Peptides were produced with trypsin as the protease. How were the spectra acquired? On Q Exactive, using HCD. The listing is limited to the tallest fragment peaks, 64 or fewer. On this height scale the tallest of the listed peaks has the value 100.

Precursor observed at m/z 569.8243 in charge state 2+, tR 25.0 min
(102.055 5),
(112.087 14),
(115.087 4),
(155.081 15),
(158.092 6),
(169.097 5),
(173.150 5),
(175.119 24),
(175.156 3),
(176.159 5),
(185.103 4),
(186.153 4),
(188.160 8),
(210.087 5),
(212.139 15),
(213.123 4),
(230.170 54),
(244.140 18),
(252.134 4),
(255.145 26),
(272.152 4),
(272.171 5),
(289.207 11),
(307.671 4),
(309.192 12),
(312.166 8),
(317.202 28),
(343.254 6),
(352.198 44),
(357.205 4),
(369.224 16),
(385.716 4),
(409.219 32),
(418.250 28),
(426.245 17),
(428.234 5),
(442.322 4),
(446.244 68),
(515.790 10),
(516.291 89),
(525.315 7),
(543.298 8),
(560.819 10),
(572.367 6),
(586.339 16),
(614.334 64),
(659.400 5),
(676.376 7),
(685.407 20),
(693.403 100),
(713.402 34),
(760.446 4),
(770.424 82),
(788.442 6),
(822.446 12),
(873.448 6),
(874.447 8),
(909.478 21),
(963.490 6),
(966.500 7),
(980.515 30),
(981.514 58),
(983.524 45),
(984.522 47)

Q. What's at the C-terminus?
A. R = arginine.

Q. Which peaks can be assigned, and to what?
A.
m/z 175.12: y1
m/z 272.17: y2
m/z 369.22: y3
m/z 426.25: y4
m/z 525.32: y5
m/z 693.40: y7
m/z 822.45: y8
m/z 317.20: b1
m/z 446.24: b2
m/z 543.30: b3
m/z 614.33: b4
m/z 713.40: b5
m/z 770.42: b6
m/z 158.09: y1-NH3
m/z 255.15: y2-NH3
m/z 352.20: y3-NH3
m/z 409.22: y4-NH3
m/z 676.38: y7-NH3
m/z 428.23: b2-H2O
m/z 289.21: a1
m/z 418.25: a2
m/z 586.34: a4
m/z 685.41: a5
m/z 560.82: prec-H2O 2+
m/z 155.08: GP internal
m/z 169.10: PA internal
m/z 252.13: GPP internal
m/z 102.06: E immonium
m/z 112.09: R-NH3 immonium
m/z 230.17: whole tag

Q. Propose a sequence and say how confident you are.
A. (tmt)-SEPAVGPPR, 99%